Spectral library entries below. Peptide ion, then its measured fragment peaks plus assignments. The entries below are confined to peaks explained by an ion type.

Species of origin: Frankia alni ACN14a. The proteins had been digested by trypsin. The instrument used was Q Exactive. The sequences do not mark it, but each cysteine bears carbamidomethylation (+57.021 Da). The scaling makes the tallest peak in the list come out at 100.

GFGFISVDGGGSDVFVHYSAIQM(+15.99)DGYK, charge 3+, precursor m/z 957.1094
201.123	20	internal IS
205.097	51	b2+
262.119	92	b3+
367.198	53	y3+
381.192	100	a4+
409.187	53	b4+
482.224	14	y4+
494.276	36	a5+
522.270	12	b5+
757.318	23	y6+
837.405	14	y14++
941.438	16	y8+
964.471	27	y9-CH4SO+
991.965	25	y19-CH4SO++
1023.965	39	y19++
1028.472	40	y9+
1099.018	13	y21-CH4SO++
1127.534	30	y10-CH4SO+
1131.015	18	y21++
1142.537	43	y22-CH4SO++
1174.537	62	y22++
1191.537	42	y10+
1199.077	13	y23-CH4SO++
1231.081	18	y23++
1264.597	44	y11-CH4SO+
1328.594	65	y11+
1363.660	16	y12-CH4SO+
1409.654	53	y12-H2O+
1427.660	20	y12+
1510.734	16	y13-CH4SO+
1574.729	23	y13+
Match confidence: 0.98

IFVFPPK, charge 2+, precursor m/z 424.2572
70.066	46	immonium P
72.082	35	immonium V
84.081	7	immonium K-NH3
86.097	100	immonium L/I
120.081	45	immonium F
129.102	37	y1-H2O+
130.086	9	y1-NH3+
147.113	11	y1+
217.135	3	internal FP-CO
219.148	6	internal FV-CO
233.165	42	a2+
244.165	10	y2+
245.128	3	internal FP
247.143	2	internal FV
261.160	13	b2+
323.207	2	y3-H2O+
341.218	52	y3+
488.288	10	y4+
587.351	20	y5+
Match confidence: 0.99

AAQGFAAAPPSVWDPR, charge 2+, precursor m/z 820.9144
115.087	3	a2+
120.081	3	immonium F
143.082	3	b2+
169.097	2	internal AP
175.119	17	y1+
186.087	4	internal QG
200.103	4	internal AQ
205.097	2	internal GF
255.145	3	y2-NH3+
271.141	4	b3+
272.172	100	y2+
276.134	7	internal GFA
328.161	4	b4+
333.155	3	internal QGF
347.171	6	internal GFAA
373.186	5	internal SVW
447.235	4	a5+
458.205	8	b5-NH3+
475.231	3	b5+
528.259	2	b6-H2O+
529.240	6	b6-NH3+
546.268	4	b6+
600.282	3	b7-NH3+
617.299	3	b7+
682.318	13	internal PPSVWD
856.436	3	y7+
953.484	48	y8+
1024.520	13	y9+
1095.559	13	y10+
1166.591	12	y11+
1370.674	4	y13+
Match confidence: 0.99

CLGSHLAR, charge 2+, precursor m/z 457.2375
86.097	55	immonium L/I
110.072	48	immonium H
112.087	3	immonium R-NH3
133.043	21	a1+
157.134	43	internal LA-CO
158.092	3	y1-NH3+
175.119	25	y1+
185.128	48	internal LA
246.127	100	a2+
246.156	12	y2+
248.653	6	y4++
274.122	11	b2+
282.119	5	internal GSH
283.657	2	y5-NH3++
292.168	3	y5++
320.680	10	y6++
331.144	5	b3+
359.239	10	y3+
377.224	5	y7++
395.205	4	internal LGSH
448.231	8	parent-H2O++
496.298	11	y4+
583.331	9	y5+
622.340	4	y6-H2O+
640.352	74	y6+
753.436	5	y7+
Match confidence: 0.99